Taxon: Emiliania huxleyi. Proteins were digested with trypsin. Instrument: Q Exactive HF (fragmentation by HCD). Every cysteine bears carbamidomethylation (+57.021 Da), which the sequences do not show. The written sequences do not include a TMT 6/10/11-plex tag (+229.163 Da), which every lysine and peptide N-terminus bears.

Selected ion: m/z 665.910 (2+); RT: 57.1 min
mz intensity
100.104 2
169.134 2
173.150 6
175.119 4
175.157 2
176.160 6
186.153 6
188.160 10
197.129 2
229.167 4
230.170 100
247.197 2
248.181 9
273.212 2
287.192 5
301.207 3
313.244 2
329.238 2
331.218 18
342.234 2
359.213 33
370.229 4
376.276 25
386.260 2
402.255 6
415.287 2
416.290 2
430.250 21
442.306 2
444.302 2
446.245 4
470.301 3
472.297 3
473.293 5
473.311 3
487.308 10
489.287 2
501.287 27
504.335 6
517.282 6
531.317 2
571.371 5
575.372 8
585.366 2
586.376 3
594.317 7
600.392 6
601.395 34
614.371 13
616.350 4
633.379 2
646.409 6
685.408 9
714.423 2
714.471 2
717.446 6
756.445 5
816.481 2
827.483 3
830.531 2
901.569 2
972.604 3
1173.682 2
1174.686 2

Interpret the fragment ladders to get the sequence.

Since the precursor at m/z 665.910 has charge 2+, its neutral mass is 1329.805 Da.

In the y series, reading runs from the C-terminus and begins at water plus a proton (19.018):
y1 376.276: +357.258 = K(+229.16)
y2 504.335: +128.059 = Q
y3 575.372: +71.037 = A
y4 646.409: +71.037 = A
y5 717.446: +71.037 = A
y6 830.531: +113.085 = L/I
y7 901.569: +71.038 = A
y8 972.604: +71.035 = A
Beyond the last y ion, up to the whole peptide (MH+): 358.21 = E with the terminal +229.16

b series (read from the N-terminus; start 1.007, a proton):
b1 359.213: +358.206 = E with the terminal +229.16
b2 430.250: +71.037 = A
b3 501.287: +71.037 = A
b4 614.371: +113.084 = L/I
b5 685.408: +71.037 = A
b6 756.445: +71.037 = A
b7 827.483: +71.038 = A
From the final b ion to the whole peptide (MH+ minus water): 485.32 = a gap that could be K(+229.16) + Q

The matched peptide reads EAAIAAAQK and has a calculated mass of 1329.802 Da. The steps do not tell L from I, so the letters chosen there are not shown by the ladders.

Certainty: 99%
What each peak is: 230.170 = intact tag, 359.213 = b1, 501.287 = b3, 376.276 = y1, 430.250 = b2, 331.218 = a1, 614.371 = b4, 487.308 = y2-NH3, 685.408 = b5, 575.372 = y3, 504.335 = y2, 717.446 = y5, 402.255 = a2, 646.409 = y4, 756.445 = b6, 473.293 = a3, 586.376 = a4, 827.483 = b7, 972.604 = y8, 830.531 = y6, 901.569 = y7